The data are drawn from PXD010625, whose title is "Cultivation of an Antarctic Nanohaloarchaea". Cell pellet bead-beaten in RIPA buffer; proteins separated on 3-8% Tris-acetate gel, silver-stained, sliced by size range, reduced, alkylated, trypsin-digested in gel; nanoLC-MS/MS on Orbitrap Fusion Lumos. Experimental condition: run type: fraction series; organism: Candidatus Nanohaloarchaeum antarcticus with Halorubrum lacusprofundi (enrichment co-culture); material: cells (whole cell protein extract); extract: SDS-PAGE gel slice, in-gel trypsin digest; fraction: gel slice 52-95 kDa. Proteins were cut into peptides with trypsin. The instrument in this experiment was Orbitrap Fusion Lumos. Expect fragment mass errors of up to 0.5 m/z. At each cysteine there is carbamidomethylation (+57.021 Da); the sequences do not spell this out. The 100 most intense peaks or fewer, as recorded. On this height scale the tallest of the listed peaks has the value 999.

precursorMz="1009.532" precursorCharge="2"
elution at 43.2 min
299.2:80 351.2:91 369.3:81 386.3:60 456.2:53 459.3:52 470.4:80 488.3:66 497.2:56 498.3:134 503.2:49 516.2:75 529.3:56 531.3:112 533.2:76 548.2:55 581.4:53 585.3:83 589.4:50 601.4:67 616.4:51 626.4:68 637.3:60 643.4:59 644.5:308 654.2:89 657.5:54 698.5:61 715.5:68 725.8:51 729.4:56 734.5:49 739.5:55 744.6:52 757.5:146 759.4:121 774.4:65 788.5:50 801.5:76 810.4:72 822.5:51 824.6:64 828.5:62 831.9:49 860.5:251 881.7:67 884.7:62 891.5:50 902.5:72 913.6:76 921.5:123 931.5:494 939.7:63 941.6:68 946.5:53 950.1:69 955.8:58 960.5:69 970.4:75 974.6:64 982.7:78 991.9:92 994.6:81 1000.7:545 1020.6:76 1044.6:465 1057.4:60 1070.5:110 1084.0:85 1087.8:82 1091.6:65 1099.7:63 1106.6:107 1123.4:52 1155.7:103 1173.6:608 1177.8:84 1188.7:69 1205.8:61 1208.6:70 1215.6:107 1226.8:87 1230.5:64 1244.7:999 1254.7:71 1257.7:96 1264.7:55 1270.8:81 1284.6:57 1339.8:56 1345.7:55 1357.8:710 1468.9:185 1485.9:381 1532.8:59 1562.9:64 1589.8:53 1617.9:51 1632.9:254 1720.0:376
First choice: QGISFQLAELATDIEQVR
Confidence in the match: very high, 99%
Modifications: none
Monoisotopic mass: 2017.0480 Da
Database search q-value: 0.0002
Precursor neutral mass: 2017.049 Da
Peak assignments:
ion	m/z
b3	299.2
b4-NH3	369.3
b4	386.3
b5-NH3	516.2
y4	531.3
b5	533.2
y5-H2O	626.4
b6-H2O	643.4
y5	644.5
b7-NH3	757.5
y6	759.4
b7	774.4
b8-NH3	828.5
y7	860.5
y8-H2O	913.6
y8	931.5
a9	946.5
b9	974.6
parent-H2O++	1000.7
y9	1044.6
b10-NH3	1070.5
y10-H2O	1155.7
y10	1173.6
y11	1244.7
y12-H2O	1339.8
y12	1357.8
y13-NH3	1468.9
y13	1485.9
y14	1632.9
y15	1720.0